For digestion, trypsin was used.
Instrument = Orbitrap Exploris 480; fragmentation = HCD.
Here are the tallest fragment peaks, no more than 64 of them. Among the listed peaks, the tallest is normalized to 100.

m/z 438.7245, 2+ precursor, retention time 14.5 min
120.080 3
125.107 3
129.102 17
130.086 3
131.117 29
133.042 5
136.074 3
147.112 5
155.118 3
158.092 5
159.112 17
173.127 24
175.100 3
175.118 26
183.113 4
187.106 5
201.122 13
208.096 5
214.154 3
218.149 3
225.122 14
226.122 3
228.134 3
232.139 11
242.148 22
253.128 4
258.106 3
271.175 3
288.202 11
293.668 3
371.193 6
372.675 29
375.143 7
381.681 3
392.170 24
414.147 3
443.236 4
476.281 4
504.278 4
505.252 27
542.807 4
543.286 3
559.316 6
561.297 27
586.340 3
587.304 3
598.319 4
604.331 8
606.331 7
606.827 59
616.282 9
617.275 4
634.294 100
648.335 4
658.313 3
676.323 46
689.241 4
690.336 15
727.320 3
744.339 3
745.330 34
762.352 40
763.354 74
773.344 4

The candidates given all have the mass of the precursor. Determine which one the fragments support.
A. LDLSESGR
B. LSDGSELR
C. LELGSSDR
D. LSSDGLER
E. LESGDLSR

B, LSDGSELR. Ion types: b and y; matched: 4 for A, 7 for B, 3 for C, 4 for D and 2 for E.

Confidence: firm, 98%
Fragment ions: y(1)-NH3 at 158.092, a(2) at 173.127, y(1) at 175.118, b(2)-H2O at 183.113, b(2) at 201.122, y(2)-NH3 at 271.175, y(2) at 288.202, y(4) at 504.278, y(5)-H2O at 543.286, y(5) at 561.297, y(6)-H2O at 658.313, y(6) at 676.323, y(7) at 763.354
Further peaks fit a co-eluting peptide: IQEIC[Carbamidomethyl]GR, charge 2, m/z 438.22; its peaks: y(2) at 232.139, b(2) at 242.148, b(3) at 371.193, y(3) at 392.170, y(4) at 505.252, y(5) at 634.294, y(6) at 762.352